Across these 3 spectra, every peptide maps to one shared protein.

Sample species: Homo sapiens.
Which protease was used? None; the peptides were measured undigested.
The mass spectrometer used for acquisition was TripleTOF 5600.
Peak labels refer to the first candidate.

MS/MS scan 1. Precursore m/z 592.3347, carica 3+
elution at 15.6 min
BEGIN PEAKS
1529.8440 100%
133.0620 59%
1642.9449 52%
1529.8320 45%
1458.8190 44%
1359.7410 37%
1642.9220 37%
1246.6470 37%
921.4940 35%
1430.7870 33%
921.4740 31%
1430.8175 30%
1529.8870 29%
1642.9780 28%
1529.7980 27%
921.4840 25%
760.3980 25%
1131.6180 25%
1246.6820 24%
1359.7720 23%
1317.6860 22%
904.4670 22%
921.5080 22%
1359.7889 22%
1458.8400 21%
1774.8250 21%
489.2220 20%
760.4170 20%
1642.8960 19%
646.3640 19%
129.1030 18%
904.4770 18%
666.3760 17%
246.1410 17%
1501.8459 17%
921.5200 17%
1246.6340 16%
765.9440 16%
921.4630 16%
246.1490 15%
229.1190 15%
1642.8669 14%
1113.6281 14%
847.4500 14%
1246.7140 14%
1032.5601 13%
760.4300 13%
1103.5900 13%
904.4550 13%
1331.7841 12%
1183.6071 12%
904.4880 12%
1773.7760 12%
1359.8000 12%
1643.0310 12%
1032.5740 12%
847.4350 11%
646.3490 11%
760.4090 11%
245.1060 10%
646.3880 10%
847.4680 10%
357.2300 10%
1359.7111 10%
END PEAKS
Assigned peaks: y1 +N (133.0620), y2 +I (246.1410), b3 +VTR (357.2300), b6 +AAF (646.3640), b7 +N (760.4090), b8 +S (847.4350), b9 +G (904.4670), b10 +K (1032.5601), b11 +V (1131.6180), b12 +D (1246.6470), b13 +I (1359.7410), b14 +V (1458.8190), b15 +A (1529.8440), b16 +I (1642.9220), y2-NH3 (229.1190), b11-H2O (1113.6281), a14 (1430.8175), a15 (1501.8459)
Match: VTRAAFNSGKVDIVAIN (0.99)

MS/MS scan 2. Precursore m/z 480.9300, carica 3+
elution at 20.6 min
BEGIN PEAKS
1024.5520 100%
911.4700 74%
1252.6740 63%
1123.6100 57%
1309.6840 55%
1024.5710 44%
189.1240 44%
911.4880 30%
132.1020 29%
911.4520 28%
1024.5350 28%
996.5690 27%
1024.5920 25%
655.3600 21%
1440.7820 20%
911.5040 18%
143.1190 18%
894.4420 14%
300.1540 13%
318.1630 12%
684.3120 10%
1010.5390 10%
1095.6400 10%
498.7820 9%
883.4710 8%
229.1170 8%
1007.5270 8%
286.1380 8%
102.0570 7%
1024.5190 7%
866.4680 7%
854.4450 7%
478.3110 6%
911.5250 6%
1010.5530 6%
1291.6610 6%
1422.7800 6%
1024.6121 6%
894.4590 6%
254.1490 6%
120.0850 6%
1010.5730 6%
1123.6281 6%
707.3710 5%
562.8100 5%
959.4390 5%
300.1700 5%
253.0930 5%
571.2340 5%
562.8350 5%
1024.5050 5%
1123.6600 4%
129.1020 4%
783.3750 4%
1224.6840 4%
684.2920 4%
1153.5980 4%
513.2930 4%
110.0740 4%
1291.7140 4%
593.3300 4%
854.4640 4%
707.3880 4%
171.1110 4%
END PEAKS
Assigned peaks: y1 +L (132.1020), y2 +G (189.1240), y3 +E (318.1630), b4 (478.3110), b5 +D (593.3300), b6 +N (707.3880), b7 +F (854.4450), b8 +G (911.4700), b9 +I (1024.5520), b10 +V (1123.6281), b11 +E (1252.6740), b12 +G (1309.6840), b12++ (655.3600), y2-H2O (171.1110), y3-H2O (300.1540), b8-NH3 (894.4420), b9-NH3 (1007.5270), b12-H2O (1291.6610), a8 (883.4710), precursor (1440.7820), internal VE (229.1170), internal HD (253.0930), internal VEG (286.1380), Imm-H (110.0740)
Match: KVIHDNFGIVEGL (0.99)

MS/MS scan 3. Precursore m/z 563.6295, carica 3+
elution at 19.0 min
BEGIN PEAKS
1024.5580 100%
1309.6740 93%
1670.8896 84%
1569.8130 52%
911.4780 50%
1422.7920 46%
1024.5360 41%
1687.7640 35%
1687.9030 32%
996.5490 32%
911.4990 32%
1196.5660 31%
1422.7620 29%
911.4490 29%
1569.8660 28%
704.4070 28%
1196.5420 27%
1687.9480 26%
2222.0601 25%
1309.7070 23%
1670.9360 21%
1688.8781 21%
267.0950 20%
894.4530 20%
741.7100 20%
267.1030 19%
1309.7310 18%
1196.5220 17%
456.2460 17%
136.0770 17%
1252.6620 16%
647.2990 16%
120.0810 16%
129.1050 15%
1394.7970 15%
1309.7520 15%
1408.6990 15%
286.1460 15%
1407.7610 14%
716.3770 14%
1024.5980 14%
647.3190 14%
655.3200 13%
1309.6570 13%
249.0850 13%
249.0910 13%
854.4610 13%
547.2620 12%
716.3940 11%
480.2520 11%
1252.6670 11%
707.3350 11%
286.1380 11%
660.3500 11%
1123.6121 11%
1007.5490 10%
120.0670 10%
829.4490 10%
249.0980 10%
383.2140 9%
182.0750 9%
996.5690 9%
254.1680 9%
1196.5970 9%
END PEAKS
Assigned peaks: y1 +T (120.0670), y2 +M[Oxidation] (267.1030), b7 (854.4610), b8 +G (911.4780), b8++ (456.2460), b9 +I (1024.5580), b10 +V (1123.6121), b11 +E (1252.6670), b12 +G (1309.6740), b13 +L (1422.7620), b14 +M[Oxidation] (1569.8130), y2-H2O (249.0910), y6-H2O (647.2990), b8-NH3 (894.4530), b9-NH3 (1007.5490), a9 (996.5690), precursor (1688.8781), internal VEG (286.1380), Imm-F (120.0810)
Match: KVIHDNFGIVEGLM[Oxidation]T (0.99)

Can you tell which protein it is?
Glyceraldehyde-3-phosphate dehydrogenase (GAPDH, P04406).

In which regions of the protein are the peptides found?
VTRAAFNSGKVDIVAIN (18-34), KVIHDNFGIVEGL (162-174), KVIHDNFGIVEGLMT (162-176).

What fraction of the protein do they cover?
That is 32 of 335 residues, so 10%.